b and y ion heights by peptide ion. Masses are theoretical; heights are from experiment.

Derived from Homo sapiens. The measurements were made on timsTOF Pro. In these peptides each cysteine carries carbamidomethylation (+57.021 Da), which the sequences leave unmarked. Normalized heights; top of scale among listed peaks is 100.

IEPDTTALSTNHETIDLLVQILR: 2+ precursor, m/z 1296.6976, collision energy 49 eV
288.203 70 y2+
401.287 55 y3+
556.261 100 b5+
628.414 80 y5+
728.346 46 b7+
741.498 28 y6+
841.430 52 b8+
854.582 93 y7+
928.462 30 b9+
969.609 56 y8+
1029.510 63 b10+
1082.693 28 y9+
1183.741 28 y10+
1312.783 24 y11+

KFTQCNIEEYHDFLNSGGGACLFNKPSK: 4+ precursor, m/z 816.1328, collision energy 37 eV
331.198 45 y3+
360.706 96 y6++
377.218 32 b3+
459.293 50 y4+
497.263 56 y8++
573.336 49 y5+
589.803 71 y11++
720.404 100 y6+
725.825 46 b11++
779.350 14 b6+
783.338 53 b12++
833.488 79 y7+
856.872 60 b13++
892.435 52 b7+
906.441 58 y17++
913.414 27 b14++
970.436 57 b15++
974.970 37 y18++
993.519 57 y8+
1013.952 48 b16++
1042.463 48 b17++
1099.484 65 b19++
1135.003 65 b20++
1185.545 38 y21++
1215.018 40 b21++
1313.583 62 b10+

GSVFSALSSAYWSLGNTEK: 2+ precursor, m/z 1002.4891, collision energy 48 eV
244.129 23 b3+
276.155 47 y2+
377.203 33 y3+
391.198 64 b4+
478.230 35 b5+
491.246 29 y4+
548.267 45 y5+
549.267 100 b6+
661.352 47 y6+
662.351 68 b7+
748.384 58 y7+
749.383 79 b8+
907.452 31 b10+
934.463 28 y8+
1097.526 59 y9+
1168.563 56 y10+
1255.595 38 y11+
1256.595 37 b12+
1342.627 57 y12+
1343.627 48 b13+
1455.711 33 y13+
1526.749 20 y14+

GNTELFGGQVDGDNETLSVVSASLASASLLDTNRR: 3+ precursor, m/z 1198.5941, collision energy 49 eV
273.119 33 b3+
402.162 46 b4+
444.257 53 y7++
445.263 31 y3+
487.773 30 y8++
515.246 100 b5+
523.291 46 y9++
546.311 29 y4+
566.807 30 y10++
602.326 14 y11++
662.314 61 b6+
702.384 32 y13++
719.336 24 b7+
737.902 30 y14++
776.357 5 b8+
781.418 28 y15++
830.952 61 y16++
880.487 27 y17++
887.506 25 y7+
904.416 14 b9+
1003.484 33 b10+
1031.069 26 y20++
1095.590 42 y21++
1118.511 26 b11+
1152.611 5 y22++
1210.125 31 y23++
1238.635 34 y24++
1290.560 17 b13+
1296.149 24 y25++
1345.683 11 y26++
1404.603 15 b14+
1409.713 35 y27++
1438.223 30 y28++
1466.734 6 y29++
1540.268 23 y30++

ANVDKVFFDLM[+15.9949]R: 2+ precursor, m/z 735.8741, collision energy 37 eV
285.156 65 b3+
400.183 51 b4+
435.238 82 y3+
528.278 64 b5+
550.265 100 y4+
627.346 80 b6+
697.334 32 y5+
774.414 78 b7+
844.402 82 y6+
943.471 77 y7+
1071.566 31 y8+
1186.593 28 y9+
1285.661 35 y10+

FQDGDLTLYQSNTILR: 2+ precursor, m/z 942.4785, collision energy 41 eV
276.134 71 b2+
288.203 25 y2+
391.161 39 b3+
401.287 26 y3+
448.183 20 b4+
502.335 14 y4+
563.210 75 b5+
616.378 21 y5+
676.294 56 b6+
703.410 63 y6+
777.341 36 b7+
831.468 100 y7+
890.425 13 b8+
994.532 81 y8+
1053.489 32 b9+
1107.616 35 y9+
1181.547 17 b10+
1208.663 26 y10+
1268.579 5 b11+
1321.747 6 y11+
1382.622 7 b12+
1436.774 3 y12+
1493.796 13 y13+
1608.823 12 y14+

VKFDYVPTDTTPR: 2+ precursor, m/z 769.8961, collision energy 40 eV
228.171 77 b2+
272.172 23 y2+
375.239 51 b3+
474.267 9 y4+
490.266 47 b4+
589.294 61 y5+
653.329 57 b5+
752.398 44 b6+
787.394 100 y7+
886.463 45 y8+
1049.526 37 y9+
1164.553 19 y10+
1267.620 21 b11+
1311.622 48 y11+

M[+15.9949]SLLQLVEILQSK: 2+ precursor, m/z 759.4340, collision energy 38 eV
234.145 20 y2+
235.075 13 b2+
348.159 100 b3+
362.203 10 y3+
461.243 9 b4+
475.287 26 y4+
588.372 22 y5+
589.301 19 b5+
702.385 10 b6+
717.414 51 y6+
816.483 32 y7+
929.567 39 y8+
1057.625 31 y9+
1170.709 16 y10+
1283.793 5 y11+

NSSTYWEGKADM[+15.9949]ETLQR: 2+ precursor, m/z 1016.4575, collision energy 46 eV
390.162 73 b4+
517.309 70 y4+
553.225 48 b5+
646.352 38 y5+
739.305 60 b6+
793.387 81 y6+
868.347 63 b7+
925.369 58 b8+
979.451 100 y8+
1107.546 56 y9+
1124.501 14 b10+
1164.568 79 y10+
1239.528 33 b11+
1293.610 29 y11+
1479.690 45 y12+
1515.606 52 b13+

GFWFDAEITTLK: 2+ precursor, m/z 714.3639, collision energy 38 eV
260.197 76 y2+
361.245 58 y3+
462.292 89 y4+
575.376 12 y5+
704.419 65 y6+
775.456 26 y7+
890.483 49 y8+
1037.551 100 y9+

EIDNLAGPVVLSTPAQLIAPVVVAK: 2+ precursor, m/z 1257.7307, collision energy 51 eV
218.150 88 y2+
317.218 64 y3+
416.287 62 y4+
472.204 77 b4+
585.288 91 b5+
612.408 89 y6+
656.325 38 b6+
683.445 56 y7+
713.346 83 b7+
796.529 30 y8+
909.468 100 b9+
909.613 67 y9+
1008.536 69 b10+
1108.709 60 y11+
1121.620 38 b11+
1205.762 52 y12+
1208.652 12 b12+
1306.809 46 y13+
1309.700 64 b13+
1393.841 62 y14+
1506.925 30 y15+